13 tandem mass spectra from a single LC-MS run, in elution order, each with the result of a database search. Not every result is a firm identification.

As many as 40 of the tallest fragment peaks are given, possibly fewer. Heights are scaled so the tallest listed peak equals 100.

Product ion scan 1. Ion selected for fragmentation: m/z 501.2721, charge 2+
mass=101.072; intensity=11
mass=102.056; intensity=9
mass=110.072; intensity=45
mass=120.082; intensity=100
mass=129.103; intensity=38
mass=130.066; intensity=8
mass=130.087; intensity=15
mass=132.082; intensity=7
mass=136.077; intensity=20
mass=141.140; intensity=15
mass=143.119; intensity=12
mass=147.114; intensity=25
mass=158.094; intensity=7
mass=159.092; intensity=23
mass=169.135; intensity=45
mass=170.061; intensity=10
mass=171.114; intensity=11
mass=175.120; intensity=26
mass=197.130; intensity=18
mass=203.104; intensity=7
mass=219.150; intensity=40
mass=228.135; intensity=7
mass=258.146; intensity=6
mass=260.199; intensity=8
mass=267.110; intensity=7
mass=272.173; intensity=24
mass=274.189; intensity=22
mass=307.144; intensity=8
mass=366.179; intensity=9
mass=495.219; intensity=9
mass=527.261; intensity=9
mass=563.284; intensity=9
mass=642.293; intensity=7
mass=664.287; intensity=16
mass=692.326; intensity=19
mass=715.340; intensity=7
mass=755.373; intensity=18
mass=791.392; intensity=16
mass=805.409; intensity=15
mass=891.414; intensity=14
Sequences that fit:
- LPVEGTETR (0.70)
Annotation: imm E 102.056 | y1-NH3 158.094 | y1 175.120 | y5 563.284 | y6 692.326 | y7 791.392

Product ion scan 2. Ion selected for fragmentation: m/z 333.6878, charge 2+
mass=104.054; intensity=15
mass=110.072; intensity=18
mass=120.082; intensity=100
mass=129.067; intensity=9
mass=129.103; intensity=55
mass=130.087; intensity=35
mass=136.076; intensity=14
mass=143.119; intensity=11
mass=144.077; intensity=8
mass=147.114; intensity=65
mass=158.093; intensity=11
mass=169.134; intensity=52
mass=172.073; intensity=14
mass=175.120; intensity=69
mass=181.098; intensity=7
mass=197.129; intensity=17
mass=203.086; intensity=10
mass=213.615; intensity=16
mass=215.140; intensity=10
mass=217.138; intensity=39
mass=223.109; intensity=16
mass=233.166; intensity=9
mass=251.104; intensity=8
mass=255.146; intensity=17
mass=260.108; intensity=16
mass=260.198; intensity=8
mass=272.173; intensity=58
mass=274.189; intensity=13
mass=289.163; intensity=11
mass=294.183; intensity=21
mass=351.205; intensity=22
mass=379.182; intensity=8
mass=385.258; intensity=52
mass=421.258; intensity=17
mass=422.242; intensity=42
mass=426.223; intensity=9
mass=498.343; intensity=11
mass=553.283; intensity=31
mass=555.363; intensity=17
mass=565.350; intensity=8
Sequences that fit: no peptide assigned

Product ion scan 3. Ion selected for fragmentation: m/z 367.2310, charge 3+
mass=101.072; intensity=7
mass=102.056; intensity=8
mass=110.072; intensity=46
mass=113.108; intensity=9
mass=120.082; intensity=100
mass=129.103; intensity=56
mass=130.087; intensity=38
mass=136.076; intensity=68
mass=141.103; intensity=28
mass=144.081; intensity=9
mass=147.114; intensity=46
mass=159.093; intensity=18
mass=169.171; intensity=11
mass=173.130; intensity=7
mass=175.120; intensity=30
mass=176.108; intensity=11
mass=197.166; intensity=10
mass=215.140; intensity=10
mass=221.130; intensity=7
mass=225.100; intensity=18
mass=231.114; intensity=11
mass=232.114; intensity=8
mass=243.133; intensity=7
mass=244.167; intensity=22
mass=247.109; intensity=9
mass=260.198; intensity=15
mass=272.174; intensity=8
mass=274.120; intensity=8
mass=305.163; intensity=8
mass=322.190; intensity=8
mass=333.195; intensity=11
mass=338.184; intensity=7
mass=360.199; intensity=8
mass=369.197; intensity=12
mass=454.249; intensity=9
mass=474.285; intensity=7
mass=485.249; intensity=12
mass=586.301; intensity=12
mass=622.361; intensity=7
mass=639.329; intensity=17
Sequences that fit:
- IENKLEILK (0.55)
Annotation: imm E 102.056 | y1-H2O 129.103 | y1-NH3 130.087 | y1 147.114 | a2 215.140 | b2 243.133 | y2 260.198

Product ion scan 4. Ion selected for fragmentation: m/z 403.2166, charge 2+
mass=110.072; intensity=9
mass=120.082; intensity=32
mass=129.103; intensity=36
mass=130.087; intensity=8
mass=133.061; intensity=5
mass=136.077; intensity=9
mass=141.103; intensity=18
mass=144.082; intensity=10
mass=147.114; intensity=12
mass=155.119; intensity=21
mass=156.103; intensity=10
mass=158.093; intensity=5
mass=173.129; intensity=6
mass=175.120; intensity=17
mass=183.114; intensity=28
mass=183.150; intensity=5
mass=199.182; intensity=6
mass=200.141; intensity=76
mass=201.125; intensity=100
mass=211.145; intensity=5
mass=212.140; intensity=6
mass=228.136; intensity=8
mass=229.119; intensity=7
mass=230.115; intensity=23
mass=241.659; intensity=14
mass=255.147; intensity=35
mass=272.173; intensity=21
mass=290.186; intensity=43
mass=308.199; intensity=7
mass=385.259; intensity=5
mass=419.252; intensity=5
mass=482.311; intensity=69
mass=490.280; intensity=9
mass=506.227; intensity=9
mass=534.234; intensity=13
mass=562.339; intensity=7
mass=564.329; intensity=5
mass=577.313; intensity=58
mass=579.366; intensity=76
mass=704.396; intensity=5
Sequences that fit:
- DISAFPR (0.65)
Annotation: imm F 120.082 | y1-NH3 158.093 | y1 175.120 | a2 201.125 | b2 229.119 | y2-NH3 255.147 | y2 272.173 | y4 490.280 | y5 577.313

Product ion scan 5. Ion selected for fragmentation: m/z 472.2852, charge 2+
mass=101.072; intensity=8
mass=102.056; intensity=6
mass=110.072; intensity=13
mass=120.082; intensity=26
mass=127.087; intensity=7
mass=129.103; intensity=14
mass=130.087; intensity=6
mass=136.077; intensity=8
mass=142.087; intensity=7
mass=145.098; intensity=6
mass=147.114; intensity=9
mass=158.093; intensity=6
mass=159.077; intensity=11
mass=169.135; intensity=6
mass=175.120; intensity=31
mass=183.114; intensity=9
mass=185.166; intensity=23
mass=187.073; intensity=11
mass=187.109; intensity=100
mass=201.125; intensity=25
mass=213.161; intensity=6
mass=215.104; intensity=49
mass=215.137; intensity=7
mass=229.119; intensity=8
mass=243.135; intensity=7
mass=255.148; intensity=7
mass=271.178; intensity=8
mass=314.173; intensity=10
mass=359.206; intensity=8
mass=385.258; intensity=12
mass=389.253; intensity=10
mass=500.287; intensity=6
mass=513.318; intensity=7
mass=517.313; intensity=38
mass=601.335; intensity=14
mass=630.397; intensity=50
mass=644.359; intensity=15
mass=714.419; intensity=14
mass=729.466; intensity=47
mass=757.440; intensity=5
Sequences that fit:
- DVVIQTIR (0.95)
Calculated mass: 942.5498 Da; Explained intensity: 59%; Bond coverage: 5 of 7; Protein's organism: Candida albicans
Annotation: imm Q 101.072 | y1-NH3 158.093 | y1 175.120 | internal-VI-CO 185.166 | a2 187.109 | internal-VI 213.161 | b2 215.104 | y2-NH3 271.178 | b3 314.173 | y3 389.253 | y4-NH3 500.287 | y4 517.313 | y5 630.397 | y6 729.466

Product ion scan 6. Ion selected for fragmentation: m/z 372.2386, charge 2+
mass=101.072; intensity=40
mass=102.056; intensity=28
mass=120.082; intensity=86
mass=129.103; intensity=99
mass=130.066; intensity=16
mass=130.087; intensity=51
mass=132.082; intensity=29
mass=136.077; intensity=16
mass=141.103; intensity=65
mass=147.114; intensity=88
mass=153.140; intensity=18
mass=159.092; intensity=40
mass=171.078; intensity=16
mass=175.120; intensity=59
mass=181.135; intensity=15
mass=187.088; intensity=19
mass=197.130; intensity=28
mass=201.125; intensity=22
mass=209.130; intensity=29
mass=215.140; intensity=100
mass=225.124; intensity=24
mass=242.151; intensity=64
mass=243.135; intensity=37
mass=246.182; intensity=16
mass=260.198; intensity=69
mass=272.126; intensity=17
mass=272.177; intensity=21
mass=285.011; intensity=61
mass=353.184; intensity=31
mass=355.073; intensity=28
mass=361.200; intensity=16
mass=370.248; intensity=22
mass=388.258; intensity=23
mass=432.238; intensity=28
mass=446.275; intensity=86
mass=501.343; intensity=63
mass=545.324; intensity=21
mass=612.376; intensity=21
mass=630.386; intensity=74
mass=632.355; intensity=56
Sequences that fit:
- LDVGLVK (0.50)
Annotation: y1-H2O 129.103 | y1-NH3 130.087 | y1 147.114 | a2 201.125 | y2 246.182 | y6-H2O 612.376 | y6 630.386

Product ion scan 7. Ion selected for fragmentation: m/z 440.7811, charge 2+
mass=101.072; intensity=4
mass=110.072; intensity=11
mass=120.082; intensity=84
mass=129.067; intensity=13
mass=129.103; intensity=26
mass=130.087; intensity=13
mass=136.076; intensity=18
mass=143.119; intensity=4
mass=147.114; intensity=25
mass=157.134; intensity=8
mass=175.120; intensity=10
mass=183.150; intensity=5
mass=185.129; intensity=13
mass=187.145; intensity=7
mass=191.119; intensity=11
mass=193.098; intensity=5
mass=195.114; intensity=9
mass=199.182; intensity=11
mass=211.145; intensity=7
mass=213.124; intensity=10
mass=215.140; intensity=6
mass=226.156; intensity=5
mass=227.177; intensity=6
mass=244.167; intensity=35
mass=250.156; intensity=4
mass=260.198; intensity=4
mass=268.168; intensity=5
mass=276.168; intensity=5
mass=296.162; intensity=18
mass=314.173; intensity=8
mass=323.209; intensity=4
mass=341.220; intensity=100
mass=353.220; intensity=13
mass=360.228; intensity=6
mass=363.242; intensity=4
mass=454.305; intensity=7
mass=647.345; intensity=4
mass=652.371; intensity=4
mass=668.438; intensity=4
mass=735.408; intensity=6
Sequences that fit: none found

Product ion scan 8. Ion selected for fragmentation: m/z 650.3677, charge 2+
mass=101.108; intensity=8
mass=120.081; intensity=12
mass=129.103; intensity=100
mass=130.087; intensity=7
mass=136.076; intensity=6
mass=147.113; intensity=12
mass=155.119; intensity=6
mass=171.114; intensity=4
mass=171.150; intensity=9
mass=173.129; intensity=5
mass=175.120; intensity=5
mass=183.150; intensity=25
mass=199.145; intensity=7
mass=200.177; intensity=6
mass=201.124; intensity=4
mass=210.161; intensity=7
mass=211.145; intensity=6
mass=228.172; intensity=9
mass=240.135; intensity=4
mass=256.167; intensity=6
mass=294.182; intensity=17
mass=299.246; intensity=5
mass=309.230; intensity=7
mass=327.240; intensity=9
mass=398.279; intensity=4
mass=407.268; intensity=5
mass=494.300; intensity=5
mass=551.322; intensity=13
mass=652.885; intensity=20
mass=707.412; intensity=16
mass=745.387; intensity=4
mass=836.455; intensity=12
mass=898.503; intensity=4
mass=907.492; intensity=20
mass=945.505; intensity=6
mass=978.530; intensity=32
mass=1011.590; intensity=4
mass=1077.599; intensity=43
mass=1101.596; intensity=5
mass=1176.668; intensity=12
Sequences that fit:
- VVGVTVSPASLDR (0.75)
Annotation: a2 171.150 | y1 175.120 | b2 199.145 | a3 228.172 | b3 256.167 | y7 745.387 | y9 945.505 | y11 1101.596

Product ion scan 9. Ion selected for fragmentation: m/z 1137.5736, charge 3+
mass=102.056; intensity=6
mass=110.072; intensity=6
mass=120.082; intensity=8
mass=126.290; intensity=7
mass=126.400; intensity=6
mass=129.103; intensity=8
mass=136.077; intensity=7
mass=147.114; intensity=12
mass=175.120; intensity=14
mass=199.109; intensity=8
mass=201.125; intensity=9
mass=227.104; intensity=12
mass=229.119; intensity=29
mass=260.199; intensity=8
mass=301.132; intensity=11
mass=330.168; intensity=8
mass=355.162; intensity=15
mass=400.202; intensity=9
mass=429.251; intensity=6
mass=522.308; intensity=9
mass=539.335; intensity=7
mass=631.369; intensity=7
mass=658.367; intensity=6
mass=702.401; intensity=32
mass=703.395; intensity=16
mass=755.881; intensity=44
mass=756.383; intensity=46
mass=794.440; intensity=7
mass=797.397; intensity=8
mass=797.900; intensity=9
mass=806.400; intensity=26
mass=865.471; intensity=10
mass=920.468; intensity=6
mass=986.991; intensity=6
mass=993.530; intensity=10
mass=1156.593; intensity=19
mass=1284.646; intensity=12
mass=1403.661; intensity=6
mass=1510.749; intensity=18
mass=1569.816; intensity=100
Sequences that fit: no peptide assigned

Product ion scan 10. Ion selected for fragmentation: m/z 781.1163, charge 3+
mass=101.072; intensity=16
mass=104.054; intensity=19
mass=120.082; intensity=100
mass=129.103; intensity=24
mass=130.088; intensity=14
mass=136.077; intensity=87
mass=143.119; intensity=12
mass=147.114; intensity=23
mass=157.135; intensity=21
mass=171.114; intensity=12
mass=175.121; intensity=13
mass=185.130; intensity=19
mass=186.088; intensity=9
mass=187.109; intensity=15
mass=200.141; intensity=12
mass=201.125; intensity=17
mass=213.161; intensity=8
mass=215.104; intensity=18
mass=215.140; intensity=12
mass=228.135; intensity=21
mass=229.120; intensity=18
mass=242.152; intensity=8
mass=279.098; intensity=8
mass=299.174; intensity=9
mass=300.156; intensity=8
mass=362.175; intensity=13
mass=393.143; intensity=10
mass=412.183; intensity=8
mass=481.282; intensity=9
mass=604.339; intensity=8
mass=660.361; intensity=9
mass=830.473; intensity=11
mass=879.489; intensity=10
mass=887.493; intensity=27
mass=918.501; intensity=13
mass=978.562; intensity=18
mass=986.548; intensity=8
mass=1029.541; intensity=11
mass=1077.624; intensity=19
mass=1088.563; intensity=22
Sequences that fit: none found

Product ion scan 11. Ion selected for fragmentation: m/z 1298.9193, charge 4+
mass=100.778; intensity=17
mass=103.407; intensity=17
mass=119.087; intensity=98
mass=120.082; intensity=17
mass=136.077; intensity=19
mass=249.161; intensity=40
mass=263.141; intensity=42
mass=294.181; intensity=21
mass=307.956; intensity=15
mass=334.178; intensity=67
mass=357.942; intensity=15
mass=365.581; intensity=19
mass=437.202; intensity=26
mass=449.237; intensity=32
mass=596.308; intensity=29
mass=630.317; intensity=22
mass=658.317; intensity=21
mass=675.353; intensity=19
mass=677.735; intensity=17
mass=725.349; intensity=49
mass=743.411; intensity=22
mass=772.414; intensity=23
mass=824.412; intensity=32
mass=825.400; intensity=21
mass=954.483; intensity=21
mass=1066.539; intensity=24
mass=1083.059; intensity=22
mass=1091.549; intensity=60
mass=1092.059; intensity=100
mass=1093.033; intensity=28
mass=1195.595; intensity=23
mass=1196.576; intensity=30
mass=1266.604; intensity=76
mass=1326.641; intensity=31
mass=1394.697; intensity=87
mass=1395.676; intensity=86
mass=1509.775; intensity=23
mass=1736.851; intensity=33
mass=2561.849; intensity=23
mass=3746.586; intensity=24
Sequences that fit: no confident match

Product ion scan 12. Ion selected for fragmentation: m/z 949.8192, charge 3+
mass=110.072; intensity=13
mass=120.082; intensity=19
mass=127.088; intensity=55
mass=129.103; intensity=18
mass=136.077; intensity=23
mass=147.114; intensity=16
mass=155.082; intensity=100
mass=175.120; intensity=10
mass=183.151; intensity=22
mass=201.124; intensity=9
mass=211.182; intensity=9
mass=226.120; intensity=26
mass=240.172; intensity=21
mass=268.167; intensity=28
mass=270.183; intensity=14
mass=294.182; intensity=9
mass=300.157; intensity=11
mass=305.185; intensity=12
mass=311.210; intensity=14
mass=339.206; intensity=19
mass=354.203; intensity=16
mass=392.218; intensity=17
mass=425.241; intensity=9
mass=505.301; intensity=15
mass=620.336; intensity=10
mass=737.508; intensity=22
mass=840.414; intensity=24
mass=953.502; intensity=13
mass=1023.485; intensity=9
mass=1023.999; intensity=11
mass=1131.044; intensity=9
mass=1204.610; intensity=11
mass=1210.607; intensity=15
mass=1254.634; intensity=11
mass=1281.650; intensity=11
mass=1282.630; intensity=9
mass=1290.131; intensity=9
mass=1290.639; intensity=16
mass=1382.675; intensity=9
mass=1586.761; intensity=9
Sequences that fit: none found

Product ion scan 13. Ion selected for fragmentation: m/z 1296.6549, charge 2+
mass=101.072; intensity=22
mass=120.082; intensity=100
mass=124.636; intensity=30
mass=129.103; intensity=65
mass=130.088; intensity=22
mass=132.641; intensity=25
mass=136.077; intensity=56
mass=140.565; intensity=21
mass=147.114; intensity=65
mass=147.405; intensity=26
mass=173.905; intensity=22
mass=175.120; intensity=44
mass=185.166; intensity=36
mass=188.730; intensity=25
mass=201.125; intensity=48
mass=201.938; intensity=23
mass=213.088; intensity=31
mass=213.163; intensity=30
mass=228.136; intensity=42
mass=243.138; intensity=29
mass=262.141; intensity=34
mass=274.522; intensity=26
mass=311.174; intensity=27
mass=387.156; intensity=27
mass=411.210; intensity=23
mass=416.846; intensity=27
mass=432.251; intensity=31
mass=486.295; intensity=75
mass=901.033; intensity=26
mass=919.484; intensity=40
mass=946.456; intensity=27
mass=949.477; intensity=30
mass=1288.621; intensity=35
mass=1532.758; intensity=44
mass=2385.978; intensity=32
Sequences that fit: none found

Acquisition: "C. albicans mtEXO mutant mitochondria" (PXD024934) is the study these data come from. Organism: Candida albicans. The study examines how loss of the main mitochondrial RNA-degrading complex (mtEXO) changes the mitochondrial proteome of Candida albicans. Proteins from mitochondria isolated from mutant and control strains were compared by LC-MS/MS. Conditions of this sample: material: isolated mitochondria; extract: FASP trypsin digest. Proteins were proteolysed with trypsin. Instrument = LTQ Orbitrap Elite; fragmentation = HCD.